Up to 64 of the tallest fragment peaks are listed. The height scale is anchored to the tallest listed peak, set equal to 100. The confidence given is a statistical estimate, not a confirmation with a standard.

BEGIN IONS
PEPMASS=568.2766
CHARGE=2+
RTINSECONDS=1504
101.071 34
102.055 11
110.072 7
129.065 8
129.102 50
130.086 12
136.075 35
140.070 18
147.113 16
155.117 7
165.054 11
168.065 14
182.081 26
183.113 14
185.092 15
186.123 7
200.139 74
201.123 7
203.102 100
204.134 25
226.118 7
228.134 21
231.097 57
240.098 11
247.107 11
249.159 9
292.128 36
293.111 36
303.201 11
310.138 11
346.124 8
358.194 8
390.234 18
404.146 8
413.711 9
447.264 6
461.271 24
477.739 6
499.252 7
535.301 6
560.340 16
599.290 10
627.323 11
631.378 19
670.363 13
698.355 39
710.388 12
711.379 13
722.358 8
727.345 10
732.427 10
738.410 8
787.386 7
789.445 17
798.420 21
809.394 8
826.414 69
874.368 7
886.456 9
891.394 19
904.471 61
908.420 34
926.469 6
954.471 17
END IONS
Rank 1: NLNREAQQY
Match confidence: 98%
PTMs: none
Chemical formula: C47H74N16O17
Calculated mass: 1134.5418 Da
Mass error: -2.8 ppm
Neutral mass: 1134.539 Da
Peptide ends: one end was not made by the enzyme
Annotated peaks: 101.07 = Q immonium | 102.06 = E immonium | 136.08 = Y immonium | 182.08 = y1+ | 200.14 = a2+ | 228.13 = b2+ | 292.13 = y2-H2O+ | 293.11 = y2-NH3+ | 310.14 = y2+ | 413.71 = b7++ | 477.74 = b8++ | 627.32 = b5+ | 670.36 = a6+ | 698.36 = b6+ | 798.42 = a7+ | 809.39 = b7-NH3+ | 826.41 = b7+ | 891.39 = y7-NH3+ | 908.42 = y7+ | 954.47 = b8+

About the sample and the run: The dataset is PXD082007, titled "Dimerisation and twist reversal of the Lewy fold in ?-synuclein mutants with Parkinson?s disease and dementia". The sample was obtained from Homo sapiens. Sarkosyl-insoluble pellets dissolved in hexafluoroisopropanol, dried, reduced/alkylated in urea, digested with Lys-C then trypsin, desalted on C18/Poros R3 stage tips; label-free LC-MS/MS on Q Exactive Plus Orbitrap. Peptides were produced with trypsin as the protease. Fragmentation | HCD.